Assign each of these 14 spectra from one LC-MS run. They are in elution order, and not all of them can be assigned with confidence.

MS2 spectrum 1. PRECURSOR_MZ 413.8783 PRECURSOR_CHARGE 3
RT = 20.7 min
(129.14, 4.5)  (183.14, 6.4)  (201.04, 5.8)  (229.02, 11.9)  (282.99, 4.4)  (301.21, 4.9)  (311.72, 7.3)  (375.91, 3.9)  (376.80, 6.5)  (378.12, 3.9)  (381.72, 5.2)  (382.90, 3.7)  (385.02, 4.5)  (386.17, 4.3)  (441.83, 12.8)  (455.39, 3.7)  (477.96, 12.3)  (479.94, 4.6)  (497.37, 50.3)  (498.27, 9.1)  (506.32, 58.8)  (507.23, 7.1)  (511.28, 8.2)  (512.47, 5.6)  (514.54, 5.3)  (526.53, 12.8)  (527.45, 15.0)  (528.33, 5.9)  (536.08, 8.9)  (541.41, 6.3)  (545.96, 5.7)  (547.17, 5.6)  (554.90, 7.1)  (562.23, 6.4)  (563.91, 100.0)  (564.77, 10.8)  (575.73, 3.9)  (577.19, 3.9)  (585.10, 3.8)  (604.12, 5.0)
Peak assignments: 511.28 y4; 441.83 y7++ +IEE; 506.32 y8++ +E; 563.91 y9++ +D; 229.02 b2 +LD; 129.14 y1-H2O; 497.37 y8-H2O++
Match: LDEIEEHNIK (0.99)

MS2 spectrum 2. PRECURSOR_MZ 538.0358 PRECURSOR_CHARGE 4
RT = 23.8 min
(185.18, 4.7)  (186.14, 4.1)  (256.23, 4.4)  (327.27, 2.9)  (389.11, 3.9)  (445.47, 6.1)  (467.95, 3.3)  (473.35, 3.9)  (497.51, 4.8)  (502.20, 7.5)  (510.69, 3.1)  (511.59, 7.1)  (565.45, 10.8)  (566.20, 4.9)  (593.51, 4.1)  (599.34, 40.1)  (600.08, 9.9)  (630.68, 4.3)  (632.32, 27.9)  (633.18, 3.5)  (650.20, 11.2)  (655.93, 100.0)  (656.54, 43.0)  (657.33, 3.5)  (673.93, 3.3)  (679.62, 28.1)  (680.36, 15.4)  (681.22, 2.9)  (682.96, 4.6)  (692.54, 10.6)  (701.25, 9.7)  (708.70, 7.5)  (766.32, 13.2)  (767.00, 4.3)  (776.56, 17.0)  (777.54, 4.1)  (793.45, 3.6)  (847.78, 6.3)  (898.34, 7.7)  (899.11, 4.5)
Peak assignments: 680.36 y12++; 766.32 y14++ +NG; 565.45 y15+++ +Y; 599.34 y16+++ +T; 632.32 y17+++ +V; 655.93 y18+++ +A; 679.62 y19+++ +A; 185.18 b2 +LA; 256.23 b3 +A; 656.54 y6-H2O
Match: LAAVTYNGVDN(+0.98)NKNKGQLTK (0.25); or LAAVTYNGVDNN(+0.98)KNKGQLTK (0.25); or LAAVTYN(+0.98)GVDNNKNKGQLTK (0.20); or LAAVTYNGVDNNKN(+0.98)KGQLTK (0.15)
Localization is not certain.

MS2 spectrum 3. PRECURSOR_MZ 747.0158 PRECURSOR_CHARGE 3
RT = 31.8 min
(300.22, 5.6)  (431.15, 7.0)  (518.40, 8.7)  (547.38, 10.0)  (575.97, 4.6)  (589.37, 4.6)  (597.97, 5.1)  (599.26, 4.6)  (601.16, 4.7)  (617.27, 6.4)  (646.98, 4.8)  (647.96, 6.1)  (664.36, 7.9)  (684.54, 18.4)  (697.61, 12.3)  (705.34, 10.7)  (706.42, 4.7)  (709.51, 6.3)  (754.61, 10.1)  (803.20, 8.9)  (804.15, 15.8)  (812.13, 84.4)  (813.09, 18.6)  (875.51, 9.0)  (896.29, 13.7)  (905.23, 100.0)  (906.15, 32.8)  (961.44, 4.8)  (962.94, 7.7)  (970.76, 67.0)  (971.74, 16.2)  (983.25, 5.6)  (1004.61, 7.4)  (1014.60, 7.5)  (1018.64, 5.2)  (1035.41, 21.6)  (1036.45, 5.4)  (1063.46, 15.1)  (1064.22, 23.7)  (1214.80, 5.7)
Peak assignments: 664.36 y5; 518.40 y8++ +DKQ; 575.97 y9++ +D; 646.98 y11++ +AA; 697.61 y12++ +T; 754.61 y13++ +N(+0.98); 812.13 y14++ +N; 905.23 y15++ +W; 970.76 y16++ +M; 1063.46 y18++ +GE; 709.51 y18+++; 300.22 b3 +LGE; 431.15 b4 +M; 617.27 b5 +W; 983.25 b17++; 961.44 y16-H2O++; 684.54 y17-H2O+++; 599.26 b5-H2O; 803.20 y14-H2O++ or y14-NH3++; 896.29 y15-H2O++ or y15-NH3++; 1035.41 y8 or y17++
Match: LGEMWNN(+0.98)TAADDKQPYEKK (0.50); or LGEMWN(+0.98)NTAADDKQPYEKK (0.35); or LGEMWNNTAADDKQ(+0.98)PYEKK (0.10)
Localization is not certain.

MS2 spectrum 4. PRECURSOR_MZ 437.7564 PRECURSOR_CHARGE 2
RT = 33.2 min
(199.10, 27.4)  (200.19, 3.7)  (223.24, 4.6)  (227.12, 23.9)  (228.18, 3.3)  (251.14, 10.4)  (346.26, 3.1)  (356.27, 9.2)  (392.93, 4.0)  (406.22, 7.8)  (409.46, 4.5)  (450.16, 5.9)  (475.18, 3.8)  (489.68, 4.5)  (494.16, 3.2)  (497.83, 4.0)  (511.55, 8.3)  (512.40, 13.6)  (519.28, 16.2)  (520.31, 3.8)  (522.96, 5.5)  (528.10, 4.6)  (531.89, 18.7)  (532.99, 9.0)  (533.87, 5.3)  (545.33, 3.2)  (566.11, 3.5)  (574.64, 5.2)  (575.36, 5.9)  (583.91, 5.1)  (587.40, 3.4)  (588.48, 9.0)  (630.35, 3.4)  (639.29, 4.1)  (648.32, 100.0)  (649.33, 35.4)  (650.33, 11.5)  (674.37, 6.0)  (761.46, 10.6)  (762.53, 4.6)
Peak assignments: 406.22 y3 +MQK; 519.28 y4 +I; 648.32 y5 +E; 761.46 y6 +L; 227.12 b2 +IL; 356.27 b3 +E; 630.35 y5-H2O; 199.10 a2; 520.31 y4 isotope; 649.33 y5 isotope; 762.53 y6 isotope
Match: ILEIMQK (0.98)

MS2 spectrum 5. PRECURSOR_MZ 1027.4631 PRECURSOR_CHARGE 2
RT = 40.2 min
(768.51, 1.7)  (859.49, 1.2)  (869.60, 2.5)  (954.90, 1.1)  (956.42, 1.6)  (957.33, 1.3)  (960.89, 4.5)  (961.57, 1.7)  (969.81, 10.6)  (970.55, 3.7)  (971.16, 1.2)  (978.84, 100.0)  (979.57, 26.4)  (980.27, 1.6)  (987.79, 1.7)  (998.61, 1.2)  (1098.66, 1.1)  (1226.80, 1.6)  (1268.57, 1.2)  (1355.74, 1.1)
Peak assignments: 768.51 y7; 869.60 y8 +T; 859.49 b7-H3PO4; 978.84 prec-H3PO4++
Match: RS(+79.97)FEVEEVETPNSTPPR (0.80)

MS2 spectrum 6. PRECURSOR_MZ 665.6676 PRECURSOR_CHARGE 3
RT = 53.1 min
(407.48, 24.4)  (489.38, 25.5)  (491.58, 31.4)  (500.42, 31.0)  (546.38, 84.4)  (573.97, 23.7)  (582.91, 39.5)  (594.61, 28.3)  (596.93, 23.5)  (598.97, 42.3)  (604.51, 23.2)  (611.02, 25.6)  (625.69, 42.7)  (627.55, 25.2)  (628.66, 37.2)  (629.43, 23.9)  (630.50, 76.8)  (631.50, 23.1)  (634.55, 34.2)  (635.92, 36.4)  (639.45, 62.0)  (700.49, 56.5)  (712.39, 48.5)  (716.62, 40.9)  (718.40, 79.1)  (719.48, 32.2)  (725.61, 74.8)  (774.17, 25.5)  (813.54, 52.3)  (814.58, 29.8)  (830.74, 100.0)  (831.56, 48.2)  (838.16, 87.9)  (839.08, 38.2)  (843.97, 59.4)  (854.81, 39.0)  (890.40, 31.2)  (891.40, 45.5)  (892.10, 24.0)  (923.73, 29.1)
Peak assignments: 489.38 y4; 546.38 y5 +G; 718.40 y7 +AT; 582.91 b10++; 639.45 b11++ +L; 725.61 b13++ +AT; 854.81 b16++ +GSN; 774.17 y14-H2O++; 573.97 b10-H2O++; 719.48 y7 isotope
Match: TSEIFHSQSFLATGSNLR (0.80)

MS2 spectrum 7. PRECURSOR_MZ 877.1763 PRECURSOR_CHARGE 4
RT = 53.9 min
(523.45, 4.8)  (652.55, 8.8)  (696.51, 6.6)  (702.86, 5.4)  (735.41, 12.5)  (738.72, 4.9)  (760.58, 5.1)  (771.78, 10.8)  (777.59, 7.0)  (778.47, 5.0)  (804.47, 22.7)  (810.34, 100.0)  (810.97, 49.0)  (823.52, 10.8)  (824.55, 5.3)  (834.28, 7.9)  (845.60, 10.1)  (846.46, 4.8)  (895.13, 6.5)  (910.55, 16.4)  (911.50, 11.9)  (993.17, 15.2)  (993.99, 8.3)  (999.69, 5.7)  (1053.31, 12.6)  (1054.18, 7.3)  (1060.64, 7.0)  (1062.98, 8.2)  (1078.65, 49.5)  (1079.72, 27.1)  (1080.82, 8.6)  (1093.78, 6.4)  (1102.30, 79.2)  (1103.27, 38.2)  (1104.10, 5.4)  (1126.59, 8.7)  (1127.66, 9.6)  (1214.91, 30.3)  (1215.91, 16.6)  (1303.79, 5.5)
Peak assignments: 523.45 y5; 1126.59 y10; 1102.30 y19++; 735.41 y19+++; 1214.91 y21++ +PQ; 810.34 y21+++; 993.17 y27+++; 823.52 b8; 910.55 b9 +S; 1078.65 b11 +PA; 1303.79 b13 +PQ; 652.55 b13++; 1060.64 b11-H2O; 696.51 a7; 1053.31 y19-H3PO4++ or y18++; 824.55 b8 isotope; 911.50 b9 isotope; 1079.72 b11 isotope
Match: AKTQTPPVSPAPQPTEERLPSS(+79.97)PVYEDAASFK (0.60); or AKTQTPPVSPAPQPTEERLPS(+79.97)SPVYEDAASFK (0.15); or AKTQTPPVSPAPQPTEERLPSSPVYEDAAS(+79.97)FK (0.05)
Localization is not certain.

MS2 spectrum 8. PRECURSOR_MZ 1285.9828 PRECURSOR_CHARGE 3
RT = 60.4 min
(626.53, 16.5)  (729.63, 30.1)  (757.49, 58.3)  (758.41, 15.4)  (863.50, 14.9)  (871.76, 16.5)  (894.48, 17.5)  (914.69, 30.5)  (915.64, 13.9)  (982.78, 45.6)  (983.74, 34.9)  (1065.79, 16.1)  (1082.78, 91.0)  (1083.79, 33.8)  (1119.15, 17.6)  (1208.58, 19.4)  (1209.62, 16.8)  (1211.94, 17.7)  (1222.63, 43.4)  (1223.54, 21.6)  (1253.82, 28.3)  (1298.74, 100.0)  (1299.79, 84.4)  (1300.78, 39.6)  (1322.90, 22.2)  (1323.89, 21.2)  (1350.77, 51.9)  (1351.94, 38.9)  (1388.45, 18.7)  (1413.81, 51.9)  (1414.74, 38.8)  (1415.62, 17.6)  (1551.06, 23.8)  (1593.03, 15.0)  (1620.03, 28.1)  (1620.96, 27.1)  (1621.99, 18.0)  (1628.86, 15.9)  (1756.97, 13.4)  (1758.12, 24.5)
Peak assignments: 914.69 y8; 1082.78 y10 +PA; 1211.94 y11 +E; 1298.74 y12 +S; 1413.81 y13 +N(+0.98); 1756.97 y16 +TLE; 1119.15 y21++; 1253.82 y24++ +PTA; 626.53 b5; 757.49 b6 +M; 982.78 b8 +PK; 1350.77 b12; 1620.03 b15 +PTA; 1222.63 b23++; 1065.79 y10-NH3; 758.41 b6 isotope; 915.64 y8 isotope; 983.74 b8 isotope; 1083.79 y10 isotope; 1299.79 y12 isotope; 1351.94 b12 isotope; 1414.74 y13 isotope; 1620.96 b15 isotope
Match: RVEIQMPKPAEAPTAPSPAQTLEN(+0.98)SEPAPVSQLQSR (0.75); or RVEIQMPKPAEAPTAPSPAQ(+0.98)TLENSEPAPVSQLQSR (0.05)
Localization is not certain.

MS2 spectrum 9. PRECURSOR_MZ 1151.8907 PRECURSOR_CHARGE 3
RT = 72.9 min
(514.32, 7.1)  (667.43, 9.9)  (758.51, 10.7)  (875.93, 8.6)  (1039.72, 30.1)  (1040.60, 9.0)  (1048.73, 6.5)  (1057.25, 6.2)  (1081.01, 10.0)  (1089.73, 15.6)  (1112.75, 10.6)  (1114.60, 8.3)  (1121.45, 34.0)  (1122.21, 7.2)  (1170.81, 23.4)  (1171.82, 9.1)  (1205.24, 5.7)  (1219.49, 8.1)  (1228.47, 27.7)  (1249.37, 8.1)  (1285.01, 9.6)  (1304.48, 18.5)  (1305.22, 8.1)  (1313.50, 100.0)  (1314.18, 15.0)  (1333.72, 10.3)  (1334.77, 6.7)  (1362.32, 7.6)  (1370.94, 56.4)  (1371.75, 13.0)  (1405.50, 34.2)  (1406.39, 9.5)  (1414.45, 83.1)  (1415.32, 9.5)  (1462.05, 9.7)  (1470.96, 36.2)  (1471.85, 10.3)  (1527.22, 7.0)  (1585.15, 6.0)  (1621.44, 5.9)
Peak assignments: 758.51 y6; 1089.73 y9 +SED; 1333.72 y11 +ED; 667.43 y11++; 1039.72 y17++; 1121.45 y18++ +Y; 1170.81 y19++ +V; 1228.47 y20++ +D; 1285.01 y21++ +I; 1313.50 y22++ +G; 875.93 y22+++; 1370.94 y23++ +N(+0.98); 1414.45 y24++ +S; 1470.96 y25++ +L; 1527.22 y26++ +L; 1585.15 y27++ +D; 1057.25 y27+++; 514.32 b5; 1114.60 b11; 1405.50 y24-H2O++; 1462.05 y25-H2O++; 1334.77 y11 isotope
Match: ITADLLSN(+0.98)GIDVYPQKEFDEDSEDRLVNEK (0.30); or ITADLLSNGIDVYPQ(+0.98)KEFDEDSEDRLVNEK (0.20)
Localization is not certain.

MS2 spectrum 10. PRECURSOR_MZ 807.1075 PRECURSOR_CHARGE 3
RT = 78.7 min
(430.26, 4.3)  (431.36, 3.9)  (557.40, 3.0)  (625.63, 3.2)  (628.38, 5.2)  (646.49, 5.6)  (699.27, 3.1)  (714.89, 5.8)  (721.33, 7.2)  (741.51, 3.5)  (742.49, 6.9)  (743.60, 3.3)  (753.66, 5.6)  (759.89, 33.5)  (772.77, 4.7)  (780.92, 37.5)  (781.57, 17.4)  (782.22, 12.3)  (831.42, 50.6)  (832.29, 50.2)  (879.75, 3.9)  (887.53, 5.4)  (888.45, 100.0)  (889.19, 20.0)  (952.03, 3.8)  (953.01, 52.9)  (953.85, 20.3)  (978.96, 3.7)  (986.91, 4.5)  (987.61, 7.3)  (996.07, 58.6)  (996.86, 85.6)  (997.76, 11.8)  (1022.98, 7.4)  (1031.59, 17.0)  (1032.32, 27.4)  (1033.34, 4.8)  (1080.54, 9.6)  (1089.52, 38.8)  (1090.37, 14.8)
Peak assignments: 646.49 y5; 888.45 y7 +Q(+0.98)I; 831.42 b18++; 887.53 b19++ +I; 952.03 b20++ +E; 1080.54 b22++ +EQ; 628.38 y5-H2O; 741.51 y6-H2O; 742.49 y6-NH3; 743.60 y6-NH3 isotope
Match: APPGPAGLSGGESLLVKQ(+0.98)IEEQIK (0.55)

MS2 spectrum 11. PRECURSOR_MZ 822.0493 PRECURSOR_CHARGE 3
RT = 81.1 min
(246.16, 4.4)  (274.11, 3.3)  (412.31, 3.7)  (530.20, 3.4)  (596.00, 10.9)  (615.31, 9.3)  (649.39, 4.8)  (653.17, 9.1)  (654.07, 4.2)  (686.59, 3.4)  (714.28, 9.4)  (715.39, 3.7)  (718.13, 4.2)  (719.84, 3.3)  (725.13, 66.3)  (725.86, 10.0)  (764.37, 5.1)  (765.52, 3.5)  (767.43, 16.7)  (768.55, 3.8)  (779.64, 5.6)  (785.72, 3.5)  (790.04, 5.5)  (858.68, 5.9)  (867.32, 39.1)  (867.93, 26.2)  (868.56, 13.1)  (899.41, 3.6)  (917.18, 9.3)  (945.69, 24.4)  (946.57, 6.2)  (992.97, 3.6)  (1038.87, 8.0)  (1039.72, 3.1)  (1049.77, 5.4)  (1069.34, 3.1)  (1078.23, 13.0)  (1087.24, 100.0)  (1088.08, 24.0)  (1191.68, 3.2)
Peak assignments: nothing assigned
Match: unknown

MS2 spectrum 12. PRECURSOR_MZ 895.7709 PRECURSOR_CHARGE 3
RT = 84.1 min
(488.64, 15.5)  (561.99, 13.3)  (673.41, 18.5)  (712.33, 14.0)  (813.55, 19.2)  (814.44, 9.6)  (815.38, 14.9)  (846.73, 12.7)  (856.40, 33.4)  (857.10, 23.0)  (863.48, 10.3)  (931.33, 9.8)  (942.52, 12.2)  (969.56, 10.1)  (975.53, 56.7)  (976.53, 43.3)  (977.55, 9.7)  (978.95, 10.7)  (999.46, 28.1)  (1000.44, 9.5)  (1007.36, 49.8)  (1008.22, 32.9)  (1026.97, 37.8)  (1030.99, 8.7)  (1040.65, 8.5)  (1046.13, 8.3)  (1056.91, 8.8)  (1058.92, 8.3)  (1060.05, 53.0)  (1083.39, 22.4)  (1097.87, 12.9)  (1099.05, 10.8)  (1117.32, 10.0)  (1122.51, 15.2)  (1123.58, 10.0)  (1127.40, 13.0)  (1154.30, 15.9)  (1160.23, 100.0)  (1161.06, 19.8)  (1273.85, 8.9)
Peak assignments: 975.53 y9; 1122.51 y10 +F; 561.99 y10++; 1007.36 y18++; 1056.91 y19++ +V; 673.41 b6; 856.40 b15++; 976.53 y9 isotope; 1123.58 y10 isotope
Match: LMSELVSN(+0.98)GVQIYQFPTDDDTIAK (0.30); or LMSELVSNGVQIYQ(+0.98)FPTDDDTIAK (0.15); or LMSELVSNGVQ(+0.98)IYQFPTDDDTIAK (0.10)
Localization is not certain.

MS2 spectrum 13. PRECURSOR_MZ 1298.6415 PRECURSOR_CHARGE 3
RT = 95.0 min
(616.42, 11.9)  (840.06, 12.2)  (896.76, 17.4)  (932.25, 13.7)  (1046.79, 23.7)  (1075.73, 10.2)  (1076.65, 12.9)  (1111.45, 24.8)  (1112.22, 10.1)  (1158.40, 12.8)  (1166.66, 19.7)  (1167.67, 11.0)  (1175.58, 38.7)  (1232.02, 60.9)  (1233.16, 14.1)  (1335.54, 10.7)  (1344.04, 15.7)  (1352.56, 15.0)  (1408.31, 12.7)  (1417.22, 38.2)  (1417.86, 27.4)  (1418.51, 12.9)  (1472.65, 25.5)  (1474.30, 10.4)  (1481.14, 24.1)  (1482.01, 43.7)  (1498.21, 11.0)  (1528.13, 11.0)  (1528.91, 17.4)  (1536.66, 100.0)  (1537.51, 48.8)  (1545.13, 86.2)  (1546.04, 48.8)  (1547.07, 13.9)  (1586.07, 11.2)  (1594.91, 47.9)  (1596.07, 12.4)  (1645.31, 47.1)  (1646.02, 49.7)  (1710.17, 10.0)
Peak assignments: 616.42 y5; 1075.73 y9; 1335.54 y11 +FL; 840.06 y14++ +QQS; 932.25 y16++ +AL; 1111.45 y19++ +ETQ(+0.98); 1175.58 y20++ +Q; 1232.02 y21++ +L; 1352.56 y23++ +QL; 1417.22 y24++ +E; 1481.14 y25++ +Q; 1545.13 y26++ +Q; 1594.91 y27++ +V; 1645.31 y28++ +T; 1166.66 y20-H2O++; 1408.31 y24-H2O++
Match: SEEMQTVQQEQLLQETQ(+0.98)ALQQSFLSEKDSLLQR (0.25); or SEEMQTVQQEQLLQETQALQQ(+0.98)SFLSEKDSLLQR (0.10); or SEEMQTVQQEQLLQ(+0.98)ETQALQQSFLSEKDSLLQR (0.10); or SEEMQTVQQEQLLQETQALQ(+0.98)QSFLSEKDSLLQR (0.10)
Localization is not certain.

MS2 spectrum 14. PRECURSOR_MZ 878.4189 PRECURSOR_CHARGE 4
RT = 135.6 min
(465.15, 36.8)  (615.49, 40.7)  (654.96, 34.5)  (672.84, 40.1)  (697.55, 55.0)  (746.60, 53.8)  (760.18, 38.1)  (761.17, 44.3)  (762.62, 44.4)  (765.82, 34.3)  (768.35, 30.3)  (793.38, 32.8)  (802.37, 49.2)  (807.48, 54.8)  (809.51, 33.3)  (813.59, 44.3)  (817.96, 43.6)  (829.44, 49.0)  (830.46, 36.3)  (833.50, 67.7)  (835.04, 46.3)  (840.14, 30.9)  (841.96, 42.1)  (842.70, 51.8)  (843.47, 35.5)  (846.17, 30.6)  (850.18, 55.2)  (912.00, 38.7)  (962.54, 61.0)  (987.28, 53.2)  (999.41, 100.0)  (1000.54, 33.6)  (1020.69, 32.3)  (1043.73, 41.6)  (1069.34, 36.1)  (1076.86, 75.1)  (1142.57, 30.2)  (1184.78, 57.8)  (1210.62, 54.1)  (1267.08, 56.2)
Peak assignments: 1076.86 y17++; 1184.78 y19++ +SQ; 829.44 b8; 1142.57 b11 +VDV
Match: TPEVTCVVVDVSQDDPEVQFTWYINNEQVR selected as M+1 (0.25); or TPEVTCVVVDVSQDDPEVQFTWYIN[+0.9840]NEQVR (0.05); or TPEVTCVVVDVSQDDPEVQFTWYINN[+0.9840]EQVR (0.05)

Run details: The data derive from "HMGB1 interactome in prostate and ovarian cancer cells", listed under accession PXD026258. Sample: Homo sapiens. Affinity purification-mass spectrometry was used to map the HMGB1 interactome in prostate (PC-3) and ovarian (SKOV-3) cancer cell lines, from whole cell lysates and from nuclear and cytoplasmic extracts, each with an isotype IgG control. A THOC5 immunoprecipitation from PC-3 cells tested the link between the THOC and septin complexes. Recorded for this sample: material: cancer cells. Proteins were cut into peptides with trypsin. Spectra were acquired by CID fragmentation; the instrument was LTQ Orbitrap Velos. Low-resolution MS/MS; allow 0.5 m/z on fragment masses.